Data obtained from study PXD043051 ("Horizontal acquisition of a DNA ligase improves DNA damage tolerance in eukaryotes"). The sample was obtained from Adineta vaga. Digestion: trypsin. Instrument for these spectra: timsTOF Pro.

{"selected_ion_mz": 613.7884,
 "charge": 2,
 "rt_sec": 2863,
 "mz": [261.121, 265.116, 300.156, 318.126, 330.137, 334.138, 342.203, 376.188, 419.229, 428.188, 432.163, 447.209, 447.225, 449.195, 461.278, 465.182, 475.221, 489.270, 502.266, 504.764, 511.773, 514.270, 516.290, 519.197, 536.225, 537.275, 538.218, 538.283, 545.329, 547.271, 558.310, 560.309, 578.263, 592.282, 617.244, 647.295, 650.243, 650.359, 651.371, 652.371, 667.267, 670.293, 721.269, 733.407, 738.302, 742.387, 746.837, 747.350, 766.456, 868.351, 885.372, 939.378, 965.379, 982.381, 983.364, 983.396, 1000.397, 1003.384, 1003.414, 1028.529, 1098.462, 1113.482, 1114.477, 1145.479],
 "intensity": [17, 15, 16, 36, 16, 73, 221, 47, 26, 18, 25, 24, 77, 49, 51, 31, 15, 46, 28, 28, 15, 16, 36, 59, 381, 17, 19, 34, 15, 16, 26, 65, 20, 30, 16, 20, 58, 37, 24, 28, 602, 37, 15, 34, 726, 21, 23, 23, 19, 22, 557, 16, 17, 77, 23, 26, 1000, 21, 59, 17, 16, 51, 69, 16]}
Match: LIDFAMSNC[+57.0215]R (confident)
Formula: C51H83N15O16S2
Backbone bonds with an ion: 7 of 9
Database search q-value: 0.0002
Residues whose order the peaks leave open: N8-R10
Assignments: 1000.397 is y8, 738.302 is y6, 667.267 is y5, 885.372 is y7, 536.225 is y4, 342.203 is b3, 982.381 is y8-H2O, 447.225 is IDFA internal, 334.138 is y5++, 1114.477 is y9 13C, 560.309 is b5, 519.197 is y4-NH3, 650.243 is y5-NH3, 1113.482 is y9, 461.278 is a4, 449.195 is y3, 376.188 is IDF internal, 489.270 is b4, 318.126 is y2-NH3, 465.182 is DFAM internal, 432.163 is y3-NH3, 983.364 is y8-NH3, 868.351 is y7-NH3